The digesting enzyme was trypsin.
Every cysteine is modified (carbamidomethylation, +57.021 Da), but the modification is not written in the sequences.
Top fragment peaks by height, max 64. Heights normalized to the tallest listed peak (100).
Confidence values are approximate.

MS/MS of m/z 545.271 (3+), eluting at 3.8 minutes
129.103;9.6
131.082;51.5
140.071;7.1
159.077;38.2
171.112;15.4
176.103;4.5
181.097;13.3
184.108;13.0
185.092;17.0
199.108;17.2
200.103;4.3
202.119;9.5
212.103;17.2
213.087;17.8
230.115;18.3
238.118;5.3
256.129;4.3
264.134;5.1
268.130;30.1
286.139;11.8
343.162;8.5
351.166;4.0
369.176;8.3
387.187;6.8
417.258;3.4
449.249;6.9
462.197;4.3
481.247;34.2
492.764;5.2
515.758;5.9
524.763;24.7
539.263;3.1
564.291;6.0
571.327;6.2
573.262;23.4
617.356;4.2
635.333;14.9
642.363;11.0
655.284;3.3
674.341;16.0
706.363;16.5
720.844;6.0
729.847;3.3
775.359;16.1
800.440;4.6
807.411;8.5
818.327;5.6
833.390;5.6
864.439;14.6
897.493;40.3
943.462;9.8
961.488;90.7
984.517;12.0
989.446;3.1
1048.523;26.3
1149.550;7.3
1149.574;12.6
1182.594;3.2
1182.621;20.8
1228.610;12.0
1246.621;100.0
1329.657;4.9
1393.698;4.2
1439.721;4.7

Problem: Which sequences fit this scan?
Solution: SAQTPTSPGTAAM(+15.99)NRK (very strong)

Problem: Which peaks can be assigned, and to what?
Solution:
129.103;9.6 y1-H2O
131.082;51.5 a2
140.071;7.1 n/a
159.077;38.2 b2
171.112;15.4 internal-TP-CO
176.103;4.5 n/a
181.097;13.3 internal-TP-H2O
184.108;13.0 n/a
185.092;17.0 internal-SP
199.108;17.2 internal-TP
200.103;4.3 internal-AQ
202.119;9.5 internal-QT-CO
212.103;17.2 internal-QT-H2O
213.087;17.8 n/a
230.115;18.3 internal-QT
238.118;5.3 internal-PGT-H2O
256.129;4.3 internal-PGT
264.134;5.1 n/a
268.130;30.1 internal-PTS-H2O
286.139;11.8 internal-PTS
343.162;8.5 internal-TSPG
351.166;4.0 n/a
369.176;8.3 n/a
387.187;6.8 internal-TPTS
417.258;3.4 y3
449.249;6.9 y9-CH4SO^2+
462.197;4.3 n/a
481.247;34.2 y9^2+
492.764;5.2 y10-CH4SO^2+
515.758;5.9 y10-H2O^2+
524.763;24.7 y10^2+
539.263;3.1 parent-H2O^3+
564.291;6.0 y4
571.327;6.2 y5-CH4SO
573.262;23.4 n/a
617.356;4.2 n/a
635.333;14.9 y5
642.363;11.0 n/a
655.284;3.3 n/a
674.341;16.0 y13^2+
706.363;16.5 y6
720.844;6.0 n/a
729.847;3.3 y14-NH3^2+
775.359;16.1 n/a
800.440;4.6 y8-CH4SO
807.411;8.5 y7
818.327;5.6 n/a
833.390;5.6 n/a
864.439;14.6 y8
897.493;40.3 y9-CH4SO
943.462;9.8 y9-H2O
961.488;90.7 y9
984.517;12.0 y10-CH4SO
989.446;3.1 n/a
1048.523;26.3 y10
1149.550;7.3 n/a
1149.574;12.6 y11
1182.594;3.2 n/a
1182.621;20.8 y12-CH4SO
1228.610;12.0 y12-H2O
1246.621;100.0 y12
1329.657;4.9 y13-H2O
1393.698;4.2 n/a
1439.721;4.7 n/a